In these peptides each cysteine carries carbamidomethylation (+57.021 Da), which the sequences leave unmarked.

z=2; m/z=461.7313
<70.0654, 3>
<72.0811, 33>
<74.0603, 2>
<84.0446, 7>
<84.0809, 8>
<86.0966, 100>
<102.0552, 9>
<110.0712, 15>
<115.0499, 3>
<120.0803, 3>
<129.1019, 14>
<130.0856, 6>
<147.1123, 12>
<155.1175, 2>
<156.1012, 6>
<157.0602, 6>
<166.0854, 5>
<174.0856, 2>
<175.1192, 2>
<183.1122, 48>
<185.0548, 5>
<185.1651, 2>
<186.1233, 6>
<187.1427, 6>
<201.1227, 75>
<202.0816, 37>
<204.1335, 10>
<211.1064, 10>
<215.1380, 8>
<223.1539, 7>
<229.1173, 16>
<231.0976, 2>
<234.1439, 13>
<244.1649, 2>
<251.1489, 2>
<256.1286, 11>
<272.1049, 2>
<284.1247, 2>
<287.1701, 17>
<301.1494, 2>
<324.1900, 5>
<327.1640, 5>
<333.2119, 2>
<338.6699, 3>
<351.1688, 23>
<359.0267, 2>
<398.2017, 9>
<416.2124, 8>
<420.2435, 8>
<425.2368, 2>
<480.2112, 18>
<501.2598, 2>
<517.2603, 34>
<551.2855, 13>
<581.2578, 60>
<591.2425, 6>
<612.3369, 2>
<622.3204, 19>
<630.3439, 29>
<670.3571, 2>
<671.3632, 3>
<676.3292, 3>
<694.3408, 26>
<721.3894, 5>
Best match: EVLTEM[+15.9949]GK
ID confidence: 0.99
Elemental formula: C38H67N9O15S
Theoretical neutral mass: 921.4477 Da
Precursor error: +0.3 ppm
Explained intensity: 68%
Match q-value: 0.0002
Source protein: Amine oxidase (MEDL_63363, A0A8S3VA73)
Assignments:
86.0966,Imm-L/I
201.1227,a2
581.2578,y5
517.2603,y5-64
72.0811,Imm-V
630.3439,y6-64
694.3408,y6
351.1688,y3
480.2112,y4
287.1701,y3-64
229.1173,b2
129.1019,y1-18
147.1123,y1
204.1335,y2
211.1064,b2-18
102.0552,a1
84.0809,Imm-K-17
416.2124,y4-64
215.1380,internal LT
84.0446,Imm-E-18
130.0856,y1-17
187.1427,internal LT-28
186.1233,y2-18
324.1900,b3-18
676.3292,y6-18
338.6699,y6-18^2
74.0603,Imm-T
231.0976,internal TE
425.2368,b4-18

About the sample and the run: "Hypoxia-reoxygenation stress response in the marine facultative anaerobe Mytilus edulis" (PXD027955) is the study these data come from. The biological source of the sample is Mytilus edulis. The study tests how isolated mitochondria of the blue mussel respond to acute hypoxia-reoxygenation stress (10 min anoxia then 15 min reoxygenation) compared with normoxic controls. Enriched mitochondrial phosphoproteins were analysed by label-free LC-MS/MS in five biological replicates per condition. Digestion was done with trypsin. The measurements were made on Q Exactive.